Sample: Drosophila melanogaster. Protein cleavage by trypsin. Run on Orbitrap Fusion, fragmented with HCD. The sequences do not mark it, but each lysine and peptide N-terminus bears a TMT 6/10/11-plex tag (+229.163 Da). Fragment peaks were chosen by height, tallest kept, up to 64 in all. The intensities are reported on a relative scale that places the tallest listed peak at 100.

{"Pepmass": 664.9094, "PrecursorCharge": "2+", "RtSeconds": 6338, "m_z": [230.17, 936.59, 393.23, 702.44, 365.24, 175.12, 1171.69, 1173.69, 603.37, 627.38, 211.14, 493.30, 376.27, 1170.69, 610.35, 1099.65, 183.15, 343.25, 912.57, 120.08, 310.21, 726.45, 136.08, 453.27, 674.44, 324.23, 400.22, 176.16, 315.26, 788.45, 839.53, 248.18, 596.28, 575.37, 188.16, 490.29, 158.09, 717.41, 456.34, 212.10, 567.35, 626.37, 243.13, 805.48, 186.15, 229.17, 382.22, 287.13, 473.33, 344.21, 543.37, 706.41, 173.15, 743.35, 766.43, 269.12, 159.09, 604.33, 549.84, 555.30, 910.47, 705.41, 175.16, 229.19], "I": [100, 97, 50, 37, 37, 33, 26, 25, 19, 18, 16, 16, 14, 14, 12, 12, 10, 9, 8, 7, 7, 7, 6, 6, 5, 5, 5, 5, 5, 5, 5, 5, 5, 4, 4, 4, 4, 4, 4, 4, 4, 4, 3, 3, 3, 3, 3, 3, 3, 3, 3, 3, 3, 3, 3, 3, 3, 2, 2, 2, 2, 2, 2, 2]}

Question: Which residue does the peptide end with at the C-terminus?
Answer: R (arginine).

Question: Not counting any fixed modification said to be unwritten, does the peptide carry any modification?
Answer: No, there is none to report.

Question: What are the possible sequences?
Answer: YPIVPLLER [0.99]

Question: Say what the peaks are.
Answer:
| m/z | ion |
|---|---|
| 136.08 | imm. Y |
| 158.09 | y1-NH3 |
| 175.12 | y1 |
| 183.15 | internal PI-CO |
| 211.14 | internal PI |
| 230.17 | cleaved tag |
| 243.13 | internal LE |
| 287.13 | y2-NH3 |
| 310.21 | internal PIV |
| 324.23 | internal PLL |
| 365.24 | a1 |
| 393.23 | b1 |
| 400.22 | y3-NH3 |
| 453.27 | internal PLLE |
| 490.29 | b2 |
| 575.37 | a3 |
| 603.37 | b3 |
| 610.35 | y5-NH3 |
| 627.38 | y5 |
| 674.44 | a4 |
| 702.44 | b4 |
| 726.45 | y6 |
| 839.53 | y7 |
| 912.57 | b6 |
| 936.59 | y8 |